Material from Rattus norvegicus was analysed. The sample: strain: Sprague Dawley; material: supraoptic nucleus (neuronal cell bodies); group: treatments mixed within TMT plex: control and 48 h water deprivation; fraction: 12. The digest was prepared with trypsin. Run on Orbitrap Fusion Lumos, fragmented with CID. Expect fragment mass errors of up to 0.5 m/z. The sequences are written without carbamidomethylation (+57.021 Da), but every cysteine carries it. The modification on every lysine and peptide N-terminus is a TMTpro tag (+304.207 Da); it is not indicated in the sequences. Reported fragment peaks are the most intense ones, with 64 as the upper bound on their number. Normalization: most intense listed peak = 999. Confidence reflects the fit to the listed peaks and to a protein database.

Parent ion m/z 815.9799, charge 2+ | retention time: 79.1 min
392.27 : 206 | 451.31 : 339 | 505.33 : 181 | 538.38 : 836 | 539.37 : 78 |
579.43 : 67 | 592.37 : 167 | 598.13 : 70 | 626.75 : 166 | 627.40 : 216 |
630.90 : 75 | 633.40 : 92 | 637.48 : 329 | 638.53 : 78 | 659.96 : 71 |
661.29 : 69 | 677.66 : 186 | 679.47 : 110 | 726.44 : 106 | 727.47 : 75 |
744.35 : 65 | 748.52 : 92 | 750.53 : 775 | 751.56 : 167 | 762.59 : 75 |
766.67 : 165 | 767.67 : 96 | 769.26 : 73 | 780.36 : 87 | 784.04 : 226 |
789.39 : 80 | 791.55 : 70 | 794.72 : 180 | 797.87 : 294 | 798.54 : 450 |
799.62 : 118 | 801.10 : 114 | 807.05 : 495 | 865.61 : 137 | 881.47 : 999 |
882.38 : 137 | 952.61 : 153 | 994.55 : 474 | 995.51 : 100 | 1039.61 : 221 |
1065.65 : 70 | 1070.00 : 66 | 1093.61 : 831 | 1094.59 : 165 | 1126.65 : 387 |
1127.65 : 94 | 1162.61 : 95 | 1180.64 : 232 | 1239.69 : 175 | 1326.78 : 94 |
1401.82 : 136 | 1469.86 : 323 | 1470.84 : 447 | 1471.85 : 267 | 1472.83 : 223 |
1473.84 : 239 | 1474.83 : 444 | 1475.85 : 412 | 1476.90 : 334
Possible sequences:
1) SISSSDLVSK	0.99
Modified residues: only the fixed ones
Elemental formula: C58[13C]14H125N13[15N]4O24
Calculated monoisotopic mass: 1629.9434 Da
Mass error: +1.1 ppm
Explained intensity: 57%
Protein: Vacuolar protein sorting 4 homolog B (Vps4b, A0ABK0L781)
Position in protein: 215-224
Taxon: Rattus norvegicus
Observed mass: 1629.945 Da
Residues whose order the peaks leave open: none
Fragment assignments:
392.27 : 206 b1+ | 451.31 : 339 y1+ | 505.33 : 181 b2+ | 538.38 : 836 y2+ | 539.37 : 78 y2+ isotope |
579.43 : 67 ? | 592.37 : 167 b3+ | 598.13 : 70 ? | 626.75 : 166 ? | 627.40 : 216 ? |
630.90 : 75 ? | 633.40 : 92 ? | 637.48 : 329 y3+ | 638.53 : 78 y3+ isotope | 659.96 : 71 ? |
661.29 : 69 b4-H2O+ | 677.66 : 186 ? | 679.47 : 110 b4+ | 726.44 : 106 ? | 727.47 : 75 ? |
744.35 : 65 ? | 748.52 : 92 b5-H2O+ | 750.53 : 775 y4+ | 751.56 : 167 y4+ isotope | 762.59 : 75 ? |
766.67 : 165 ? | 767.67 : 96 ? | 769.26 : 73 ? | 780.36 : 87 ? | 784.04 : 226 ? |
789.39 : 80 ? | 791.55 : 70 ? | 794.72 : 180 ? | 797.87 : 294 ? | 798.54 : 450 ? |
799.62 : 118 ? | 801.10 : 114 ? | 807.05 : 495 p-H2O++ | 865.61 : 137 y5+ | 881.47 : 999 b6+ |
882.38 : 137 b6+ isotope | 952.61 : 153 y6+ | 994.55 : 474 b7+ | 995.51 : 100 b7+ isotope | 1039.61 : 221 y7+ |
1065.65 : 70 a8+ | 1070.00 : 66 ? | 1093.61 : 831 b8+ | 1094.59 : 165 b8+ isotope | 1126.65 : 387 y8+ |
1127.65 : 94 y8+ isotope | 1162.61 : 95 b9-H2O+ | 1180.64 : 232 b9+ | 1239.69 : 175 y9+ | 1326.78 : 94 ? |
1401.82 : 136 ? | 1469.86 : 323 ? | 1470.84 : 447 ? | 1471.85 : 267 ? | 1472.83 : 223 ? |
1473.84 : 239 ? | 1474.83 : 444 ? | 1475.85 : 412 ? | 1476.90 : 334 ?